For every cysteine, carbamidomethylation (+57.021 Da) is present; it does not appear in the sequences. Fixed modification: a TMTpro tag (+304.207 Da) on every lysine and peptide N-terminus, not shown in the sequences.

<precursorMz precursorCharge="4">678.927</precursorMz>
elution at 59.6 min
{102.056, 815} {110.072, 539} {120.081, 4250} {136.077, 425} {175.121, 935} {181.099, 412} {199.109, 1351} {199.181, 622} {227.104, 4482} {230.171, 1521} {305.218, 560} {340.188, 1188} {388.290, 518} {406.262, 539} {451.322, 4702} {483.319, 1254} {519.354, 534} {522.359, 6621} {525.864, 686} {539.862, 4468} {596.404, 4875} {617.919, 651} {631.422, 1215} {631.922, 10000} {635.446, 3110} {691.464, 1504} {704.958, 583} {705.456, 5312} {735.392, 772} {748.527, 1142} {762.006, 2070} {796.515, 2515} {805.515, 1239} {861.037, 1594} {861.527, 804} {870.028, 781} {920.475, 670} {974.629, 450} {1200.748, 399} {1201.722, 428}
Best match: VKELLAFLSEPEILAK
Estimated probability: 0.99
Other candidates: -
Formula: C109[13C]21H217N21[15N]6O33; Theoretical neutral mass: 2711.6659 Da; Backbone bonds with an ion: 12 of 15; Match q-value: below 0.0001; Source protein: RAB7A-interacting MON1-CCZ1 complex subunit 1 (Rimoc1, Q8BR90); Residues: 96-111
Peaks accounted for: 102.056 (immonium E); 120.081 (immonium F); 199.109 (int EP-28); 227.104 (int EP); 305.218 (tag ion); 340.188 (int PEI); 451.322 (y1); 483.319 (b3^2+); 522.359 (y2); 539.862 (b4^2+); 596.404 (b5^2+); 631.922 (b6^2+); 635.446 (y3); 705.456 (b7^2+); 748.527 (y4); 762.006 (b8^2+); 796.515 (b9-18^2+); 805.515 (b9^2+); 861.037 (b10-18^2+); 861.527 (b10-17^2+); 974.629 (y6)

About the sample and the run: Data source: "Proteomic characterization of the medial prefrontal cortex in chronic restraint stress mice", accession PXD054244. Organism of origin: Mus musculus. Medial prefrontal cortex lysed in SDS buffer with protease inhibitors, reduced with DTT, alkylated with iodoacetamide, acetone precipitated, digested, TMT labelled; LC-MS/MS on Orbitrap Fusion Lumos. Sample conditions: material: medial prefrontal cortex. Peptides were produced with trypsin as the protease. The peptides were measured on Orbitrap Fusion Lumos.